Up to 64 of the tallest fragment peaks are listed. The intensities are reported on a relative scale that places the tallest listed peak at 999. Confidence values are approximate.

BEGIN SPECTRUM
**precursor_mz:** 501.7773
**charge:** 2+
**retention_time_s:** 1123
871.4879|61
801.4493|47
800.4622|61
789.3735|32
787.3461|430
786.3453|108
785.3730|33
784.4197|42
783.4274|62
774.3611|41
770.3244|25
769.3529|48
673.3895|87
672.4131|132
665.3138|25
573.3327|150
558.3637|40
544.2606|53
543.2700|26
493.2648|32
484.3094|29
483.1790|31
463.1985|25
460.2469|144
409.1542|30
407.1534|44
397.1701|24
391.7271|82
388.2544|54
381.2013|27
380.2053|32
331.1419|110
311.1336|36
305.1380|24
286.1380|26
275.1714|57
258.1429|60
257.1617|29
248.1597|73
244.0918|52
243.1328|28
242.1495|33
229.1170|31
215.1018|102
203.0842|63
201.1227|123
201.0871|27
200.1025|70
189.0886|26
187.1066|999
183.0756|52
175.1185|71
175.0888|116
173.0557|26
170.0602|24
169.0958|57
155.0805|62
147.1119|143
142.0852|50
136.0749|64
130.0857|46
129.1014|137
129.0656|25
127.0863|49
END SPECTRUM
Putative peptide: MAQVLGQQK
ID confidence: good
PTMs: none
Molecular formula: C42H75N13O13S
Mass error: +7.2 ppm
Explained intensity: 28%
Species: Caenorhabditis elegans
Precursor neutral mass: 1001.540 Da
Explained peaks: 129.1014 (y1-H2O); 130.0857 (y1-NH3); 147.1119 (y1); 175.0888 (a2); 203.0842 (b2); 257.1617 (y2-H2O); 258.1429 (y2-NH3); 275.1714 (y2); 331.1419 (b3); 460.2469 (y4); 493.2648 (precursor-NH3^2); 573.3327 (y5); 672.4131 (y6); 783.4274 (y7-NH3); 800.4622 (y7); 871.4879 (y8)

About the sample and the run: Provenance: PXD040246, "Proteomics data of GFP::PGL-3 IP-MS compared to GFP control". In terms of species, the sample is from Caenorhabditis elegans. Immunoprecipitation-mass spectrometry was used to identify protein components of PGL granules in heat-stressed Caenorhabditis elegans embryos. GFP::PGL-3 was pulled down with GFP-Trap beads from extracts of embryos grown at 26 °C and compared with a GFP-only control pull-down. Recorded for this sample: material: embryos; treatment: heat stress (26 °C); extract: GFP-Trap immunoprecipitation. Enzyme used for proteolysis: trypsin. The instrument in this experiment was Orbitrap Exploris 480; ions were fragmented by HCD.